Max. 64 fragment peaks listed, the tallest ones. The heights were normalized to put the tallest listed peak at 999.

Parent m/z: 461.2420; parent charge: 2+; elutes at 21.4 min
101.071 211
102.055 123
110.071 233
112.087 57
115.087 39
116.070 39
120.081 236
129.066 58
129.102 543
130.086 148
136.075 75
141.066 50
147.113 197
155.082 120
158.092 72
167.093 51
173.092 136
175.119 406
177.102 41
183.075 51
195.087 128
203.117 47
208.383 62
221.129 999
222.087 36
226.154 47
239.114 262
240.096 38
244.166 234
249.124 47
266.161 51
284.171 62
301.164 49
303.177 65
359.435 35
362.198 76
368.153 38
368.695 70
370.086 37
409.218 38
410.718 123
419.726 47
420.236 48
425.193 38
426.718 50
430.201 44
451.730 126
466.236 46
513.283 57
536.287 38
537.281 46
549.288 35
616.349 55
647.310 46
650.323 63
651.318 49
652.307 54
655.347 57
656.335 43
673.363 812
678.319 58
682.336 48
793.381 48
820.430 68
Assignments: 147.113 [y(1) +K]; 244.166 [y(2) +P]; 616.349 [y(5) +SRE]; 673.363 [y(6) +G]; 820.430 [y(7) +F]; 410.718 [y(7)(2+)]; 249.124 [b(2) +TF]; 678.319 [b(6)]; 129.102 [y(1)-H2O]; 130.086 [y(1)-NH3]; 226.154 [y(2)-H2O]; 655.347 [y(6)-H2O]; 656.335 [y(6)-NH3]; 221.129 [a(2)]; 650.323 [a(6)]; 301.164 [int(GSR)]; 102.055 [Imm-E]; 112.087 [Imm-R-NH3]; 120.081 [Imm-F]
Potential peptides:
* TFGSREPK (prob. 99%)
Mods: none; Monoisotopic mass: 920.4716 Da; Precursor mass error: -2.3 ppm; Matched intensity: 53%; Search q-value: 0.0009; Species: Homo sapiens; Measured neutral mass: 920.469 Da

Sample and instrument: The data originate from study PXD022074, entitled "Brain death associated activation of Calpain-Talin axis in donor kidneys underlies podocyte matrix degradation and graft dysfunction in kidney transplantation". Sample: Homo sapiens. Proteins were cut into peptides with trypsin. Acquired on Q Exactive HF.